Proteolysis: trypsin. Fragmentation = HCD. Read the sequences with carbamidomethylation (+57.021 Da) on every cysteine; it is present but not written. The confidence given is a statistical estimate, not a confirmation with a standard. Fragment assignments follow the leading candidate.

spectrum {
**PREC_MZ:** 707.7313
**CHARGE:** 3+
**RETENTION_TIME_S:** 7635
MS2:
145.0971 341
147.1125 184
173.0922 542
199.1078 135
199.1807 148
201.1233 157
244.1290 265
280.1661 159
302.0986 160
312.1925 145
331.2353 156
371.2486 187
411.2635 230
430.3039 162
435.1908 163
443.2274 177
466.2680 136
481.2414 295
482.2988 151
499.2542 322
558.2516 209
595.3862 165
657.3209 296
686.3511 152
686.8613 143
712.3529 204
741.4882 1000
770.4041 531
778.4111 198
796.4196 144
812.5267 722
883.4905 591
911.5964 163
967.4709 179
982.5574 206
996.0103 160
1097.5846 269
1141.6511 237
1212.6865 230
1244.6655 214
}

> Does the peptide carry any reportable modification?
No.

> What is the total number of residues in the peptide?
Residues: 22.

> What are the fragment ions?
147.1125 (y1); 331.2353 (y3); 430.3039 (y4); 741.4882 (y7); 371.2486 (y7 2+); 812.5267 (y8); 911.5964 (y9); 1141.6511 (y11); 1212.6865 (y12); 173.0922 (b2); 244.1290 (b3); 499.2542 (b6); 796.4196 (b9); 201.1233 (y2-NH3); 481.2414 (b6-H2O); 778.4111 (b9-H2O); 145.0971 (a2); 199.1078 (internal PT); 302.0986 (internal ADD); 312.1925 (internal PTI); 411.2635 (internal PLSI); 466.2680 (internal PSAPL); 482.2988 (internal PLSIA); 595.3862 (internal PTIVIA)

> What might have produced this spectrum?
TAAPSAPLSIADDVAPTIVIAK
Reliability: secure, 99%

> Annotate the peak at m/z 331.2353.
You are looking at y3 at m/z 331.2353, which corresponds to the last 3 residues (IAK), charge 1+.

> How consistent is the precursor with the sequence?
The m/z should be 707.7316 in theory, so the error is -0.4 ppm.

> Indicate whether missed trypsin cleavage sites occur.
Missed sites: 0.

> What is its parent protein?
DNA polymerase I (polA, Q6MPP6, Bdellovibrio bacteriovorus), residues 303 to 324.